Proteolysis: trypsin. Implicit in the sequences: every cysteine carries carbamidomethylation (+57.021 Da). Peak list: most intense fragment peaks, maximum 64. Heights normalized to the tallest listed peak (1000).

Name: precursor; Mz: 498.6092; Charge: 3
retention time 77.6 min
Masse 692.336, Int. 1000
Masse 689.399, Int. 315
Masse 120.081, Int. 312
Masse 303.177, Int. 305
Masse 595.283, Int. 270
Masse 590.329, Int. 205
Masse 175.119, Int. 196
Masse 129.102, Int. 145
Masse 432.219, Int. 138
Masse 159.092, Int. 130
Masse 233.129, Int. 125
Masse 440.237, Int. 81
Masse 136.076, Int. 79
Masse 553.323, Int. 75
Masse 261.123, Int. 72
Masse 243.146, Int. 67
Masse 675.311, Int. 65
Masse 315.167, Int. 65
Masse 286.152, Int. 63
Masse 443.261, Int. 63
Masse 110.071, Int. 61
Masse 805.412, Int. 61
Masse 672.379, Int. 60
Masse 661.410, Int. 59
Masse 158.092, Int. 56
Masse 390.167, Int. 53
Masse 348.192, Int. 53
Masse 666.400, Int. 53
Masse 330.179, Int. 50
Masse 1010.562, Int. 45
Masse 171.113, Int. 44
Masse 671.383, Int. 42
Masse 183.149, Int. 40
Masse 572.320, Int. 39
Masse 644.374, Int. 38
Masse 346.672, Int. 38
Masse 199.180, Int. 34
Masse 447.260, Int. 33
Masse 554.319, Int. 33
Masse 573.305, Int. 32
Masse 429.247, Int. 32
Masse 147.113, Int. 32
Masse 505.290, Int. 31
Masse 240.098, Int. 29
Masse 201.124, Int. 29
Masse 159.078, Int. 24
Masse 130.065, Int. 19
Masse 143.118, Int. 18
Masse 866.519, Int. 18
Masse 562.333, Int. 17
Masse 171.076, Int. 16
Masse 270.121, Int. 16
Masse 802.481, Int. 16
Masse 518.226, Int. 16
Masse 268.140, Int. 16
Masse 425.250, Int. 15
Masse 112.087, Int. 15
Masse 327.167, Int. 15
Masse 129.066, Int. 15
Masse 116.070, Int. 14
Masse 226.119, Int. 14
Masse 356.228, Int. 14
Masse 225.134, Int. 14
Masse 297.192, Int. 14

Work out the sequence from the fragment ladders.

The precursor, m/z 498.6092 with charge state 3+, has neutral mass 1492.806 Da.

The y-ion series, read from the C-terminus, with a start of 19.018 (water plus a proton):
y1 175.119: +156.101 = R
y2 303.177: +128.058 = Q
y3 432.219: +129.042 = E
y4 595.283: +163.064 = Y
y5 692.336: +97.053 = P
y6 805.412: +113.076 = L/I
Delta mass, final y ion to intact peptide (MH+): 688.40 = a stretch of undetermined residues

b ions read from the N-terminal end; the starting point is a proton (1.007):
b2 243.146: +242.139 = possibly E + L/I, or K + N (order not shown)
b3 330.179: +87.033 = S
b4 443.261: +113.082 = L/I
b5 590.329: +147.068 = F
b6 689.399: +99.070 = V
b7 802.481: +113.082 = L/I

What the steps support is (242.139 Da)SLFVLPYEQR; they leave the rest open. L is written for L/I.

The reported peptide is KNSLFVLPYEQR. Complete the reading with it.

KN weighs 242.138, for the gap of 242.139.
The whole peptide comes to 1492.804 Da, against 1492.806 measured.

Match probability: 99%
Fragment annotation: y1+ (175.119); y2+ (303.177); y3+ (432.219); y4+ (595.283); y5+ (692.336); y5++ (346.672); y6+ (805.412); b2+ (243.146); b3+ (330.179); b4+ (443.261); b5+ (590.329); b6+ (689.399); b7+ (802.481); y1-NH3+ (158.092); y2-NH3+ (286.152); y5-NH3+ (675.311); b2-H2O+ (225.134); b2-NH3+ (226.119); b4-H2O+ (425.250); b5-H2O+ (572.320); b5-NH3+ (573.305); b6-H2O+ (671.383); a5+ (562.333); int. SL (201.124); int. PY-CO (233.129); int. PY (261.123); int. NSL (315.167); int. SLF (348.192); int. PYE (390.167); int. SLFV (447.260); int. PYEQ (518.226); Imm-R-NH3 (112.087); Imm-F (120.081); Imm-Y (136.076)